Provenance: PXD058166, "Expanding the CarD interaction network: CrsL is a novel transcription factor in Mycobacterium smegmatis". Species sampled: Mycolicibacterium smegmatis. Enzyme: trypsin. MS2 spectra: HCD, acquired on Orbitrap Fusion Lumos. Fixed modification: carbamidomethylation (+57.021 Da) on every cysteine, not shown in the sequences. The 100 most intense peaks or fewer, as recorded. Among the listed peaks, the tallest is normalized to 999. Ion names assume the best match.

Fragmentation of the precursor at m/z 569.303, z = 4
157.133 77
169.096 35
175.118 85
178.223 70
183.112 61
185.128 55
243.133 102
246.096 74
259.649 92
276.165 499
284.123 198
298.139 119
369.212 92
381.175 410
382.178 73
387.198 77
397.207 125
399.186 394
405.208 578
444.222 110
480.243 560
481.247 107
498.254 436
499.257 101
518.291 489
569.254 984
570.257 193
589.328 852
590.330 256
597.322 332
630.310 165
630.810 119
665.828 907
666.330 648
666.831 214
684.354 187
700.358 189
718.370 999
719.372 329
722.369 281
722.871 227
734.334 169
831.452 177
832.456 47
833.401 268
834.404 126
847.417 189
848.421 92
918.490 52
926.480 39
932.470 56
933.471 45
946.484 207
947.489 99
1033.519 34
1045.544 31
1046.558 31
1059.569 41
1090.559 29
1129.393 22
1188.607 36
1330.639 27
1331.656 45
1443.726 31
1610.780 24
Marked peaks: 175.118 -> y1 | 276.165 -> y2 | 405.208 -> y3 | 518.291 -> y4 | 259.649 -> y4 2+ | 589.328 -> y5 | 718.370 -> y6 | 831.452 -> y7 | 183.112 -> b2 | 298.139 -> b3 | 399.186 -> b4 | 498.254 -> b5 | 597.322 -> b6 | 630.310 -> b12 2+ | 1330.639 -> b13 | 665.828 -> b13 2+ | 444.222 -> b13 3+ | 1443.726 -> b14 | 722.369 -> b14 2+ | 387.198 -> y3-H2O | 700.358 -> y6-H2O | 381.175 -> b4-H2O | 480.243 -> b5-H2O | 926.480 -> b18-H2O 2+ | 157.133 -> int(AL-CO) | 185.128 -> int(AL) | 243.133 -> int(IE) | 382.178 -> b4-H2O isotope | 481.247 -> b5-H2O isotope | 499.257 -> b5 isotope | 590.330 -> y5 isotope | 630.810 -> b12 2+ isotope | 666.330 -> b13 2+ isotope | 666.831 -> b13 2+ 2nd isotope | 719.372 -> y6 isotope | 722.871 -> b14 2+ isotope | 832.456 -> y7 isotope
Interpretation: (+26)-VGDTVVYPHHGAALIEAIETR
Match probability: 0.90
Share of listed intensity explained: 74%; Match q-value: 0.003; Protein: RNA polymerase-binding transcription factor CarD (carD, A0R561); Residues: 5-25; Measured neutral mass: 2273.183 Da; Order taken from the database: V1-G2, Y7-A12